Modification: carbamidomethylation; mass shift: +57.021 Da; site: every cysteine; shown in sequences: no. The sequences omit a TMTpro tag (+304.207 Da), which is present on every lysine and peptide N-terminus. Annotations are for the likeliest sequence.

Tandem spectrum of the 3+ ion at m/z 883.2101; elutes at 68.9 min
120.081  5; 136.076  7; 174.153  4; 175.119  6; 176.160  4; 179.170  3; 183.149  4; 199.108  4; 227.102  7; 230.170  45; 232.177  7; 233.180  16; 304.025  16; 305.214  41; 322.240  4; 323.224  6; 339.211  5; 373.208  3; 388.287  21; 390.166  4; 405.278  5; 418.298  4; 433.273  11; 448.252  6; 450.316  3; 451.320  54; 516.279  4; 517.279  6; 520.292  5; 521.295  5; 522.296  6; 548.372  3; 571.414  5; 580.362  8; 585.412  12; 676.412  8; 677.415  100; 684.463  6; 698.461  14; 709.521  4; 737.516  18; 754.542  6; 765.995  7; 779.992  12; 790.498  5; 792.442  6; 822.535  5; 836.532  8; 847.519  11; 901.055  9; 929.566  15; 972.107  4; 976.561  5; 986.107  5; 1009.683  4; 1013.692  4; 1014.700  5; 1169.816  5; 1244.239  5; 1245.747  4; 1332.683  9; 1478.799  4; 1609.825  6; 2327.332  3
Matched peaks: y1 451.320, y2 580.362, y3 677.415, y3++ 339.211, y4 790.498, y5 847.519, y6 976.561, y10 1478.799, b1 737.516, b2 1169.816, b2++ 585.412, b4++ 698.461, b5++ 779.992, b6++ 836.532, b7++ 901.055, b8++ 929.566, b9++ 986.107, a1 709.521, internal PE-CO 199.108, internal PE 227.102, internal PEY 390.166, immonium Y 136.076, cleaved tag 305.214
Best hit: KKPEYLEGLPEK
Probability correct: 99%
Next best: n/a
Elemental formula: C98[13C]28H207N19[15N]8O32
Share of listed intensity explained: 55%
Bond coverage: 10 of 11
Precursor neutral mass: 2646.608 Da
Residues the ladder does not order: P3-E4

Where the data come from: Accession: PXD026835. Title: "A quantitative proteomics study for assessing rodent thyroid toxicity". The sample material stems from Rattus norvegicus. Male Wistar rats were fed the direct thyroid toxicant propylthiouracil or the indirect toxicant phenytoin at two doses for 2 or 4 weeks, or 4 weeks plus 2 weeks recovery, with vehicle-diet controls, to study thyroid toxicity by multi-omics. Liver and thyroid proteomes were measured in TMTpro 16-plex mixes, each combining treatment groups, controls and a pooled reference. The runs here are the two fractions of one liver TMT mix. Sample conditions: strain: Wistar (RjHan:WI), male; material: liver; fraction: 2. The proteins had been digested by trypsin. Tandem mass spectra were obtained on Q Exactive HF by means of HCD fragmentation.